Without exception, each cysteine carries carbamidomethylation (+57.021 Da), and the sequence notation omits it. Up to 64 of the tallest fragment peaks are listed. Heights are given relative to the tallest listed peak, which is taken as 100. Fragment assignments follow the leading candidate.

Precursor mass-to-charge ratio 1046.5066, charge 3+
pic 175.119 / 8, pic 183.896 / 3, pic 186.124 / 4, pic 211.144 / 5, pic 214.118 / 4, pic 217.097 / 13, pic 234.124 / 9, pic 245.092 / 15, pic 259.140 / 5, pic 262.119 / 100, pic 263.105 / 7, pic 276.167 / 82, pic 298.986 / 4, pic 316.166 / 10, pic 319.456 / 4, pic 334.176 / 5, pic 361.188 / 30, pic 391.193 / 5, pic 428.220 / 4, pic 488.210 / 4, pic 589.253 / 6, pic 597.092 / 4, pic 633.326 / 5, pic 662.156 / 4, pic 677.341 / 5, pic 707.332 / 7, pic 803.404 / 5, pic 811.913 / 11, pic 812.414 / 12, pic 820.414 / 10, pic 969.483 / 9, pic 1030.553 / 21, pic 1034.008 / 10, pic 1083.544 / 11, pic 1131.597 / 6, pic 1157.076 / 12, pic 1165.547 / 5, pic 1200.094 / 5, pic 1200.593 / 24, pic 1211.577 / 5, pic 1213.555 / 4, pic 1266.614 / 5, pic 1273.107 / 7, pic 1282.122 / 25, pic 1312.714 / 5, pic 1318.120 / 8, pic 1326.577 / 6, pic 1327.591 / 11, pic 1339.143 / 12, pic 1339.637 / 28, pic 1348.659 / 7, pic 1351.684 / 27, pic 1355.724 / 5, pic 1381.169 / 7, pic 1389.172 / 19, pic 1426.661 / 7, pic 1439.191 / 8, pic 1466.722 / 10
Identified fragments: 175.119 -> y1 | 276.167 -> y2 | 391.193 -> y3 | 707.332 -> y6 | 820.414 -> y7 | 1030.553 -> y9 | 1131.597 -> y10 | 1351.684 -> y12 | 1466.722 -> y13 | 811.913 -> y14++ | 969.483 -> y17++ | 1034.008 -> y18++ | 1083.544 -> y19++ | 1157.076 -> y20++ | 1200.593 -> y21++ | 1282.122 -> y22++ | 1339.637 -> y23++ | 1389.172 -> y24++ | 262.119 -> b2 | 361.188 -> b3 | 1266.614 -> b22++ | 259.140 -> y2-NH3 | 488.210 -> y4-NH3 | 589.253 -> y5-NH3 | 1273.107 -> y22-H2O++ | 245.092 -> b2-NH3 | 234.124 -> a2 | 186.124 -> int. NV-CO | 211.144 -> int. PI | 214.118 -> int. NV | 316.166 -> int. SFV-H2O | 334.176 -> int. SFV | 812.414 -> y14++ isotope
Ranking: {"FNVVDYSFVETVN[Deamidated]RDGYTPILTTNDTR": 0.90}
Molecular formula: C139H209N35O48; Calculated mass: 3136.4989 Da; Explained intensity: 78%; From protein: Chitinase ChiA (chiA, A5FB63); Position in protein: 1169-1195; Neutral mass: 3136.498 Da; Stretches of unproven order: F1-N2, T11-N13, G16-Y17, P19-I20, T23-N24

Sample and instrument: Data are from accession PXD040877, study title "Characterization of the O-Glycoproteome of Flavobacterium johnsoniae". Sample source (organism): Flavobacterium johnsoniae UW101. Conditions of this sample: strain: UW101; extract: SDS-PAGE gel bands, trypsin digest. Proteins were proteolysed with trypsin. For these measurements the instrument was Orbitrap Fusion Lumos.